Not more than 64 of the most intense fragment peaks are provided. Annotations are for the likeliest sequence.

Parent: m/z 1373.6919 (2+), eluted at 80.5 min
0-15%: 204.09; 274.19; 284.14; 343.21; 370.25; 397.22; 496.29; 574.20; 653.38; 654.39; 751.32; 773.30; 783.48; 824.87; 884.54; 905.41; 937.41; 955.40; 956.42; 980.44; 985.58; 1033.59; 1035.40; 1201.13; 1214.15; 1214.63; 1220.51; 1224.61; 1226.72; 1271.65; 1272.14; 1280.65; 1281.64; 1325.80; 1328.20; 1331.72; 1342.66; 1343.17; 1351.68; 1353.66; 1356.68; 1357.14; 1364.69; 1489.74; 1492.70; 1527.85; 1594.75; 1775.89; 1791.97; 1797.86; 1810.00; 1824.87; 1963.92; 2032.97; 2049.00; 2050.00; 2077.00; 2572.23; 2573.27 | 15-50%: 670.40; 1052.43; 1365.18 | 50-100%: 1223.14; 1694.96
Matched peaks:
ion	m/z
y2+	274.19
int PW	284.14
y3-NH3+	370.25
int IPW	397.22
int PWIV	496.29
y5-NH3+	653.38
y11-H2O++	654.39
y5+	670.40
y6+	783.48
b14++	824.87
y7+	884.54
b7+	937.41
y8+	985.58
b8-NH3+	1035.40
b8+	1052.43
y21-H2O++	1214.15
y21-NH3++	1214.63
b10+	1220.51
y21++	1223.14
y10+	1226.72
y22-H2O++	1271.65
y22-NH3++	1272.14
y22++	1280.65
y11+	1325.80
p-H2O++	1364.69
p-NH3++	1365.18
y15+	1694.96
y16-H2O+	1791.97
y16+	1810.00
b17+	1963.92
a18+	2049.00
b18+	2077.00
b22+	2572.23
Assignment: WN[+0.9840]GYC[+57.0215]VRDPASNVQITTIPWIVR
Posterior probability: 0.99
Formula: C124H188N34O35S
Calculated mass: 2745.3697 Da
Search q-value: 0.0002
Protein's organism: Dreissena polymorpha
Residues whose order the peaks leave open: G3-R7, P9-A10, S11-N12, P19-I21

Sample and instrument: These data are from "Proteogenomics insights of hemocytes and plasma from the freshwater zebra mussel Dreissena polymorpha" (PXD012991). Organism(s): Dreissena polymorpha. The peptides result from digestion with trypsin. Instrument | Q Exactive.